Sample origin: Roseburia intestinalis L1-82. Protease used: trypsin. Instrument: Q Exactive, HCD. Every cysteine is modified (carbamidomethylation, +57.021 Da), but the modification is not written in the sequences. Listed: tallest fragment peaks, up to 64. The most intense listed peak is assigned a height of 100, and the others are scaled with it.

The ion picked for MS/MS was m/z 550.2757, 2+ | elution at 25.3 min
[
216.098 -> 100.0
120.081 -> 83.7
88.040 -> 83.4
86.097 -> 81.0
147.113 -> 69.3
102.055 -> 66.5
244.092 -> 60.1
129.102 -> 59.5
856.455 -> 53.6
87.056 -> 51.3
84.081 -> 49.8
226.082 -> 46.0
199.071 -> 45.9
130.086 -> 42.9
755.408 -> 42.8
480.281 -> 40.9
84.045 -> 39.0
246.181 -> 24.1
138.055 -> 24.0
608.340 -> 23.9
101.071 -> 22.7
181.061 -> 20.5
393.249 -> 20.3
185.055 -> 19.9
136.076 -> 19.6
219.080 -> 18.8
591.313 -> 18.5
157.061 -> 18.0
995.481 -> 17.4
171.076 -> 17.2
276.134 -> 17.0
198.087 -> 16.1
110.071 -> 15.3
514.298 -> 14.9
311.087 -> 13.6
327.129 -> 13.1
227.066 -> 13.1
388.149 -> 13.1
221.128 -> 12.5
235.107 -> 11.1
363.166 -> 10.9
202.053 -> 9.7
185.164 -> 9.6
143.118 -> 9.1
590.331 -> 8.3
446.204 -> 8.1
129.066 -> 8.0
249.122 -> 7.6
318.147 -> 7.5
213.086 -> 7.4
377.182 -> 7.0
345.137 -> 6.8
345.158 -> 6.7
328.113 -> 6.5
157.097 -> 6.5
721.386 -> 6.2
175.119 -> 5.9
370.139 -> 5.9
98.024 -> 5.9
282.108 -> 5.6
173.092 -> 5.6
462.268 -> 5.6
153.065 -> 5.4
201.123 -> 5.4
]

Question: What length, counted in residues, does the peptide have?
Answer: The peptide has 9 residues.

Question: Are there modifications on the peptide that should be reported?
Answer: The answer is no.

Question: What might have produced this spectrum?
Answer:
#1 NETFQSFVK - firm, 99%

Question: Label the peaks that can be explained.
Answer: immonium E-H2O = 84.045; immonium K-NH3 = 84.081; a1 = 87.056; immonium Q = 101.071; immonium E = 102.055; immonium F = 120.081; y1-H2O = 129.102; y1-NH3 = 130.086; y1 = 147.113; a2 = 216.098; int(TF-CO) = 221.128; b2-H2O = 226.082; b2-NH3 = 227.066; int(SF) = 235.107; b2 = 244.092; y2 = 246.181; int(TF) = 249.122; int(FQ) = 276.134; b3-H2O = 327.129; b3-NH3 = 328.113; b3 = 345.137; int(FQS-H2O) = 345.158; int(FQS) = 363.166; int(TFQ) = 377.182; y3 = 393.249; y4-H2O = 462.268; y4 = 480.281; y5-H2O = 590.331; y5-NH3 = 591.313; y5 = 608.340; y6 = 755.408; y7 = 856.455

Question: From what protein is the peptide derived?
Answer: Elongation factor Ts (tsf, C7GBS4), residues 86 to 94.